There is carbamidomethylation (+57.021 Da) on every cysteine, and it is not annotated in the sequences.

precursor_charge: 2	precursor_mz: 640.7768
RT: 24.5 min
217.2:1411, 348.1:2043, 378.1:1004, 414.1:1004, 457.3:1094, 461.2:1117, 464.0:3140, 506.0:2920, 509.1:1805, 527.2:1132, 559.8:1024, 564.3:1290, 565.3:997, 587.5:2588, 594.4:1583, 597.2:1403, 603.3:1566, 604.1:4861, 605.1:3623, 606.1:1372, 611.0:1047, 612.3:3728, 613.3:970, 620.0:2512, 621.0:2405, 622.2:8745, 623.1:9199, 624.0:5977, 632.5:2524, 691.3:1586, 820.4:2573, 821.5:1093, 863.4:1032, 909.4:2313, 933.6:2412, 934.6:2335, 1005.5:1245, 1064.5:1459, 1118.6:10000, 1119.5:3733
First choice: SEMIEYHDISG (confidence 99%)
Modified residues: none | Elemental formula: C54H81N13O21S | Monoisotopic mass: 1279.5391 Da | Share of listed intensity explained: 30% | Bonds covered: 7 of 10 | Protein: Bifunctional glutamate/proline--tRNA ligase (EPRS1, P07814) | Protein positions: 1035-1045 | Taxon: Homo sapiens | Termini: one end was not made by the enzyme | Stretches of unproven order: S1-E2, Y6-D8
Labelled peaks: b_2 = 217.2 | b_3 = 348.1 | b_4 = 461.2 | b_9^2 = 559.8 | b_10^2 = 603.3 | y_6 = 691.3 | y_7 = 820.4 | y_7 13C = 821.5 | y_8 = 933.6 | b_8 = 1005.5 | y_9 = 1064.5 | b_9 = 1118.6 | b_9 13C = 1119.5

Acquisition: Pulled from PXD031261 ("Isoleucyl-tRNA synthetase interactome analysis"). In terms of species, the sample is from Homo sapiens. Anti-Flag M2 affinity purification from transiently transfected HEK293T lysates, Flag peptide elution, SDS-PAGE, in-gel trypsin digestion; EASY-nLC 1200 with PepMap C18 column coupled to Orbitrap Fusion Lumos; SEQUEST search. Proteolytic enzyme: trypsin. Precursors were fragmented using CID; instrument: Orbitrap Fusion Lumos. The fragment scans are low resolution (about ±0.5 m/z).